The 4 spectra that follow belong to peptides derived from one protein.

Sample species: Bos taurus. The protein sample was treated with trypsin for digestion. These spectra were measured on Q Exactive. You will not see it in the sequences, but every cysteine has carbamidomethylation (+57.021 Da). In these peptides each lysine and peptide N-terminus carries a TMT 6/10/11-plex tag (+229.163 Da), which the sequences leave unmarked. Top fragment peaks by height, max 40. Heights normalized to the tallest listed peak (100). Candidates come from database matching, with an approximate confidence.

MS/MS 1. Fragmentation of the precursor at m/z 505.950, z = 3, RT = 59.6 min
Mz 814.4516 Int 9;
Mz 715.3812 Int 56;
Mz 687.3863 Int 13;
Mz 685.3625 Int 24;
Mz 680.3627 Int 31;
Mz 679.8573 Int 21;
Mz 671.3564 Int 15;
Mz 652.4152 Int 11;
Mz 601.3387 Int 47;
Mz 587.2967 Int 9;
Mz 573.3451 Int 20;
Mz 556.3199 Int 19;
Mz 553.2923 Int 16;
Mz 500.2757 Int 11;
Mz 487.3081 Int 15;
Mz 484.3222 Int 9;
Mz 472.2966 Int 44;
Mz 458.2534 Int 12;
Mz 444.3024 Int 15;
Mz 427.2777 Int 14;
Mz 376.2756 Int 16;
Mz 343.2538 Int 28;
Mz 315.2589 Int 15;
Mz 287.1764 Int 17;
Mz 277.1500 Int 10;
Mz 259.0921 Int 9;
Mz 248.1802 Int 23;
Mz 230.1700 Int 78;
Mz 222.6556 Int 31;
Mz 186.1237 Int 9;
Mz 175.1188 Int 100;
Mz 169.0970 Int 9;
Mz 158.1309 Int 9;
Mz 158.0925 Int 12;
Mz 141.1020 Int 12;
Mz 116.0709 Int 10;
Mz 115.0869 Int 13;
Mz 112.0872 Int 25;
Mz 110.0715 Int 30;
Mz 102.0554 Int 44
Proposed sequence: IEENVEELRR
ID confidence: almost certain, 99%
Annotated peaks: 175.1188 (y1), 230.1700 (tag ion), 715.3812 (b4), 601.3387 (b3), 102.0554 (E immonium), 472.2966 (b2), 222.6556 (y3^2), 343.2538 (b1), 112.0872 (R-NH3 immonium), 685.3625 (y5-NH3), 573.3451 (y4), 556.3199 (y4-NH3), 287.1764 (y4^2), 315.2589 (a1), 444.3024 (y3), 427.2777 (y3-NH3), 687.3863 (a4), 158.0925 (y1-NH3), 458.2534 (y7^2), 500.2757 (parent-NH3^3), 259.0921 (internal-EE), 587.2967 (y9^2), 814.4516 (b5)

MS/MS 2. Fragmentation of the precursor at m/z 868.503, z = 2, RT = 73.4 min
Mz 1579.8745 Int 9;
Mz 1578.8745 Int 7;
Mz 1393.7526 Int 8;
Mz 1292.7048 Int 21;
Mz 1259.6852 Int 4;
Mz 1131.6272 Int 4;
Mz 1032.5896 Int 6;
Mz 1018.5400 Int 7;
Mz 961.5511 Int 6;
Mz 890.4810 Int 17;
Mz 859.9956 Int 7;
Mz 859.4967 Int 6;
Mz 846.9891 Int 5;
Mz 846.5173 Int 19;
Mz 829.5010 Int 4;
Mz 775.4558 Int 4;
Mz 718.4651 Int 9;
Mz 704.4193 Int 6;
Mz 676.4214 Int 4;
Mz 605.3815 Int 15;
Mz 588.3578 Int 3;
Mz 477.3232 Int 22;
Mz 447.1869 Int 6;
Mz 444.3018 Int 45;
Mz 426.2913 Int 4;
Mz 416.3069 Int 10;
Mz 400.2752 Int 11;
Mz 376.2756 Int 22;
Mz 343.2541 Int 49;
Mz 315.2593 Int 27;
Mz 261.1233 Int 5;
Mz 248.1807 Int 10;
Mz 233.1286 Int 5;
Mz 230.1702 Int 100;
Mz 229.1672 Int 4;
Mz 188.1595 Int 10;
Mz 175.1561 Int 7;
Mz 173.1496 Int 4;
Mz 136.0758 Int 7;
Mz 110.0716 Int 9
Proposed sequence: LTPYADQLQTK
ID confidence: almost certain, 99%
Annotated peaks: 230.1702 (tag ion), 343.2541 (b1), 444.3018 (b2), 315.2593 (a1), 477.3232 (y2), 376.2756 (y1), 1292.7048 (y9), 846.5173 (y5), 890.4810 (b6), 605.3815 (y3), 416.3069 (a2), 718.4651 (y4), 1393.7526 (y10), 1018.5400 (b7), 859.9956 (parent-NH3^2), 136.0758 (Y immonium), 961.5511 (y6), 447.1869 (internal-PYAD), 859.4967 (parent-H2O^2), 1032.5896 (y7), 704.4193 (b4), 233.1286 (internal-PY-CO), 261.1233 (internal-PY), 829.5010 (y5-NH3), 676.4214 (a4), 775.4558 (b5), 1131.6272 (b8), 426.2913 (b2-H2O), 1259.6852 (b9), 588.3578 (y3-NH3)

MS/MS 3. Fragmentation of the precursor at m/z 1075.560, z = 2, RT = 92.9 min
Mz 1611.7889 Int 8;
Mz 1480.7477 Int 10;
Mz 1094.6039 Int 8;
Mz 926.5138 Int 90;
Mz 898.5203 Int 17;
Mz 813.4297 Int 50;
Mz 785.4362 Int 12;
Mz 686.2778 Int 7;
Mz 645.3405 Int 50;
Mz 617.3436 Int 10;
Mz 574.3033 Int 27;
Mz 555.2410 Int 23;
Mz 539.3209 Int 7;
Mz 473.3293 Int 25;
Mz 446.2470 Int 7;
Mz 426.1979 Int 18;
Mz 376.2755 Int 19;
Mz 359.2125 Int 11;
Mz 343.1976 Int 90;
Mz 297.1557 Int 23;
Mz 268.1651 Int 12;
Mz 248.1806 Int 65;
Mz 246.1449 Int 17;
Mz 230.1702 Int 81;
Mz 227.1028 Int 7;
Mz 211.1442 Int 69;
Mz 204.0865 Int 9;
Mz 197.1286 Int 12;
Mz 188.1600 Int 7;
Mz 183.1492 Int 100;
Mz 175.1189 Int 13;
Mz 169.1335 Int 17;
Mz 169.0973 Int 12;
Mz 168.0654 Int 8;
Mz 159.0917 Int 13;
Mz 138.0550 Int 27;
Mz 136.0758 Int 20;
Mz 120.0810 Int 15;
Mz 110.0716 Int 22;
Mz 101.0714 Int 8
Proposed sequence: ESQAPALPAQEEMPVPLGG
ID confidence: highly likely, 90%
Annotated peaks: 343.1976 (y4), 926.5138 (b7), 230.1702 (tag ion), 645.3405 (b4), 813.4297 (b6), 574.3033 (b3), 297.1557 (internal-QAP), 555.2410 (internal-PAQEE), 426.1979 (internal-PAQE), 246.1449 (y3), 898.5203 (a7), 268.1651 (internal-PLG), 785.4362 (a6), 359.2125 (b1), 617.3436 (a4), 1480.7477 (b12), 101.0714 (Q immonium), 1611.7889 (b13), 1094.6039 (b9), 539.3209 (y6), 686.2778 (internal-PAQEEM), 446.2470 (b2)

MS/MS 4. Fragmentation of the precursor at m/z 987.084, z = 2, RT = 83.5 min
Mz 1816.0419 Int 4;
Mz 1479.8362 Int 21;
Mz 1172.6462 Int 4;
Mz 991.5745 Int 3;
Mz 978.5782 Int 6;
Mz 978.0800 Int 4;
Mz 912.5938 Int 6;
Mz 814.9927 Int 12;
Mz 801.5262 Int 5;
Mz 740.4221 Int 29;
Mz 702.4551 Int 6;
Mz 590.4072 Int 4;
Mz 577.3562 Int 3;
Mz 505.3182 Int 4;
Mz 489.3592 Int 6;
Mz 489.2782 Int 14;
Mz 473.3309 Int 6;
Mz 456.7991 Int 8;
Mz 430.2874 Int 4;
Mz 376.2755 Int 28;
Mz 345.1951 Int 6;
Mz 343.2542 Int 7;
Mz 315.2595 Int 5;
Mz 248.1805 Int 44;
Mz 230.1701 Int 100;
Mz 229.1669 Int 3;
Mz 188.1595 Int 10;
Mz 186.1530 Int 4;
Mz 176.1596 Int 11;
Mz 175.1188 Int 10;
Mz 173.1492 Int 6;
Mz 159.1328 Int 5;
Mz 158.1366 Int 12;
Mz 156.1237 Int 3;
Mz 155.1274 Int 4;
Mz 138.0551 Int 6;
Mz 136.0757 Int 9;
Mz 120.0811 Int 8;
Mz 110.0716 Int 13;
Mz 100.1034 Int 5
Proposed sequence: DKVSSFFNTLK
ID confidence: almost certain, 99%
Annotated peaks: 230.1701 (tag ion), 376.2755 (y1), 814.9927 (y10^2), 120.0811 (F immonium), 702.4551 (b2), 978.5782 (parent-NH3^2), 345.1951 (b1), 489.3592 (y2), 801.5262 (b3), 590.4072 (y3), 978.0800 (parent-H2O^2), 1172.6462 (y8)

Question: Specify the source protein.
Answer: Apolipoprotein A-IV (APOA4, Q32PJ2).

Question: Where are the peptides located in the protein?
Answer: LTPYADQLQTK (201-211), IEENVEELRR (212-221), DKVSSFFNTLK (349-359), ESQAPALPAQEEMPVPLGG (362-380).

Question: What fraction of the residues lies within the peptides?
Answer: Coverage: 51 of 380 residues, 13%.